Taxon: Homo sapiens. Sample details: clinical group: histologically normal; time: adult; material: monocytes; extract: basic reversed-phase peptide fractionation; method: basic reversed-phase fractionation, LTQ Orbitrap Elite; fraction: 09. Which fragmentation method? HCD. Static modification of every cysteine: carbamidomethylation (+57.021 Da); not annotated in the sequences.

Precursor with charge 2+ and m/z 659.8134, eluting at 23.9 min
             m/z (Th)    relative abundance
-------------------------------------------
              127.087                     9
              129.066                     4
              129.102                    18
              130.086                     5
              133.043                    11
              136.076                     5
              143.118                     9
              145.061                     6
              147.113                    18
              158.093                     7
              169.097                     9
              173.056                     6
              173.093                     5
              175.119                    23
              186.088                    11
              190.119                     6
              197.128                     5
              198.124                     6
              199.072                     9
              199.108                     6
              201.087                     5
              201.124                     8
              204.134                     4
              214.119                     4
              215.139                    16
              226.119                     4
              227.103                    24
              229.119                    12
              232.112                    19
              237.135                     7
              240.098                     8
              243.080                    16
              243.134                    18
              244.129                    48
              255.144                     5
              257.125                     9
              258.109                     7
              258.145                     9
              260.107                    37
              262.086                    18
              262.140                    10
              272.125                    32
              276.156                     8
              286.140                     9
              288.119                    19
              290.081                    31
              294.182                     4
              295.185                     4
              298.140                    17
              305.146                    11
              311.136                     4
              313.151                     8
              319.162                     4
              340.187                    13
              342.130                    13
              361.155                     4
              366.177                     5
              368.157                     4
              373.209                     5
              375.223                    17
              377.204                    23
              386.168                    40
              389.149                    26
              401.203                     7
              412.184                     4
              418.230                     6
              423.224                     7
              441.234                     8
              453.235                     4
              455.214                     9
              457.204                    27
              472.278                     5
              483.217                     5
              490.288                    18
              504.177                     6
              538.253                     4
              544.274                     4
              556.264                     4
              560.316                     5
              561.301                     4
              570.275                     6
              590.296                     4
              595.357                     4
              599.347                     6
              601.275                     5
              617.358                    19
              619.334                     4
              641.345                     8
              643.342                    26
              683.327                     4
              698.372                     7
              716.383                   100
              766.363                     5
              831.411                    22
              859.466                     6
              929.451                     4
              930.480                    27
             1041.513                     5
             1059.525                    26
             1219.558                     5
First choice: VCEVDPELTEK (99%)
Chemical formula: C55H91N13O22S
Error: +0.0 ppm
Matched intensity: 39%
Neutral mass: 1317.612 Da
Residues whose order the peaks leave open: none
Peak assignments: 129.102 [y1-H2O], 130.086 [y1-NH3], 133.043 [imm. C(cam)], 147.113 [y1], 232.112 [a2], 258.145 [y2-H2O], 260.107 [b2], 276.156 [y2], 340.187 [int PEL], 342.130 [int DPE], 361.155 [a3], 377.204 [y3], 389.149 [b3], 441.234 [int PELT], 455.214 [int DPEL], 472.278 [y4-H2O], 490.288 [y4], 504.177 [int CEVD], 570.275 [int PELTE], 601.275 [y10-H2O²⁺], 619.334 [y5], 698.372 [y6-H2O], 716.383 [y6], 831.411 [y7], 930.480 [y8], 1041.513 [y9-H2O], 1059.525 [y9], 1219.558 [y10]